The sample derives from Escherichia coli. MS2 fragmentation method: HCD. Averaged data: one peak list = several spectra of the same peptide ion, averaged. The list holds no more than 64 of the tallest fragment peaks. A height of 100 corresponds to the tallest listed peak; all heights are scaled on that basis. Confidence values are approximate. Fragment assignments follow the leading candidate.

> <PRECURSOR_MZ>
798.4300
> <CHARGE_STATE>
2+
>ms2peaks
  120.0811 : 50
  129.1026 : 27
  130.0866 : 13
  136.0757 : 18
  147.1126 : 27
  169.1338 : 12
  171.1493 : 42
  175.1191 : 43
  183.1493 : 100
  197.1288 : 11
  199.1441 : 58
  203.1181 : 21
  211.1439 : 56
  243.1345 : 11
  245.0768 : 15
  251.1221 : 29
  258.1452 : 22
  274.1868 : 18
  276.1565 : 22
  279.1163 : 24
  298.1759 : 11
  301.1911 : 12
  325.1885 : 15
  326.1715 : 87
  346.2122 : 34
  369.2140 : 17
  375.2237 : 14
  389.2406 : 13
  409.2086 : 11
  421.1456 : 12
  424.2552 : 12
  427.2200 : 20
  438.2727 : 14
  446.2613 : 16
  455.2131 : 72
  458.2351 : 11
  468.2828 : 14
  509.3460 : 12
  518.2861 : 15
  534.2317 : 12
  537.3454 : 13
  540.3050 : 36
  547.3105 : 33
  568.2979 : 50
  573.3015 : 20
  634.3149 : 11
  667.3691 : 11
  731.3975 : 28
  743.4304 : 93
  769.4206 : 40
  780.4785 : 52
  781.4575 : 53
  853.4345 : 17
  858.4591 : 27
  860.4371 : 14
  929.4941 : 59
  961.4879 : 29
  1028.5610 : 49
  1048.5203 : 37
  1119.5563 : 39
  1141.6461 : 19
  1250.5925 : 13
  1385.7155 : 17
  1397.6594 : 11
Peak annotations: 147.1126 [y1], 276.1565 [y2], 375.2237 [y3], 446.2613 [y4], 547.3105 [y5], 743.4304 [y7], 858.4591 [y8], 929.4941 [y9], 1028.5610 [y10], 1141.6461 [y11], 1385.7155 [y13], 211.1439 [b2], 326.1715 [b3], 455.2131 [b4], 568.2979 [b5], 667.3691 [b6], 853.4345 [b8], 129.1026 [y1-H2O], 130.0866 [y1-NH3], 258.1452 [y2-H2O], 183.1493 [a2], 298.1759 [a3], 427.2200 [a4], 540.3050 [a5], 169.1338 [int. PV-CO], 197.1288 [int. PV], 243.1345 [int. EL], 245.0768 [int. DE], 369.2140 [int. PVTA], 468.2828 [int. PVTAV]
Call: PLDELVADPVTAVEK
Estimated confidence: confident, 99%
Close rivals: none in contention
Mods: none; Monoisotopic mass: 1594.8454 Da; Matched intensity: 54%; Source protein: Bifunctional protein PutA (putA, P09546); Position in protein: 576-590; Stretches of unproven order: P1-L2, P9-V10